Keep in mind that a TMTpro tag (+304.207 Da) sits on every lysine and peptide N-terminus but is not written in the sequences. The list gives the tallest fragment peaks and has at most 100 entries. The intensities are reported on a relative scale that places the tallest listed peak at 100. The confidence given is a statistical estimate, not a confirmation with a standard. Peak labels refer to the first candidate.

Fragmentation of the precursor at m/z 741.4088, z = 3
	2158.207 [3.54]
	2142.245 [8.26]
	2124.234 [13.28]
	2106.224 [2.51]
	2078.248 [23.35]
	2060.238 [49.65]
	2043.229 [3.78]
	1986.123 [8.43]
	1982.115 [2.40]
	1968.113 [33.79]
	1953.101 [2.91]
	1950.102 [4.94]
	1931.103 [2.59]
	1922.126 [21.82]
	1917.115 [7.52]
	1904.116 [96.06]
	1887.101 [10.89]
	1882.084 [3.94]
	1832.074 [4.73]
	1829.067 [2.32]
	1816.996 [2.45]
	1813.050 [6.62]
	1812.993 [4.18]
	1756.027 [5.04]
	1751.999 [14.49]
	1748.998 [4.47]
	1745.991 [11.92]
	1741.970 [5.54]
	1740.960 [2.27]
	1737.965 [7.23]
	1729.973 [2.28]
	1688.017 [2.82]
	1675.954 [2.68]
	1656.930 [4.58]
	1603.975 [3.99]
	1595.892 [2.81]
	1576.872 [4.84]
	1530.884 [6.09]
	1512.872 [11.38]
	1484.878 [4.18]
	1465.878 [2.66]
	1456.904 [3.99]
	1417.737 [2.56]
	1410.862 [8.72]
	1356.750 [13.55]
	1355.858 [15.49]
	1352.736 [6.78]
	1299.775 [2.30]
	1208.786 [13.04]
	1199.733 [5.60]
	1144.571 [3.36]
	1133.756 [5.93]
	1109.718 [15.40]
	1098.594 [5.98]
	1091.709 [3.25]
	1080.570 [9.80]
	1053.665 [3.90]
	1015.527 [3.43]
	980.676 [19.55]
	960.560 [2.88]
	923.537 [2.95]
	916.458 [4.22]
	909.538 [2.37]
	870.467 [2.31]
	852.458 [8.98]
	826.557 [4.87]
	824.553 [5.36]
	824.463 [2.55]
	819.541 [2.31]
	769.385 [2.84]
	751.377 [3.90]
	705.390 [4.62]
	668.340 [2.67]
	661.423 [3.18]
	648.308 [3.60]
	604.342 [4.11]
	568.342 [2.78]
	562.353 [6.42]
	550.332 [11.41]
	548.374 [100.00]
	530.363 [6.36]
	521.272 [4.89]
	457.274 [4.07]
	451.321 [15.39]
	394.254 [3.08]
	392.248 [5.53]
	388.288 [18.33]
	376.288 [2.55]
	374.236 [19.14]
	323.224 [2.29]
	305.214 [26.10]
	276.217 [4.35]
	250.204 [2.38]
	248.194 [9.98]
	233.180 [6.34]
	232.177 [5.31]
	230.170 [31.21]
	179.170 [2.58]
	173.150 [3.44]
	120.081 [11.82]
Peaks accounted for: 451.321 y1 +K, 548.374 y2 +P, 980.676 y3 +K, 1109.718 y4 +E, 1208.786 y5 +V, 1355.858 y6 +F, 1456.904 y7 +T, 1603.975 y8 +F, 530.363 y2-H2O, 1091.709 y4-H2O, 521.272 b2-H3PO4, 668.340 b3-H3PO4, 769.385 b4-H3PO4, 916.458 b5-H3PO4, 1015.527 b6-H3PO4, 1144.571 b7-H3PO4, 1576.872 b8-H3PO4, 661.423 int(VEK), 120.081 imm F, 305.214 intact tag
Best candidate: S[Phospho]M[Oxidation]FTFVEKPK (0.95)
Mods: phosphorylation on S1 and oxidation on M2
Formula: C81[13C]21H164N15[15N]6O28PS
Calculated monoisotopic mass: 2221.2040 Da
Error: +0.3 ppm
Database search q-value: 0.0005
Precursor neutral mass: 2221.205 Da
Order not shown by the fragments: S1-M2

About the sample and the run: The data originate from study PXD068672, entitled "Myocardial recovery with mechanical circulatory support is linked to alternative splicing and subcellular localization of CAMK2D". The sample under study is from Homo sapiens. Sample details: material: left ventricular myocardium. Protease for the digest: trypsin. Instrument = Q Exactive HF-X. Charge deconvolution was applied to those fragments whose charge was readable.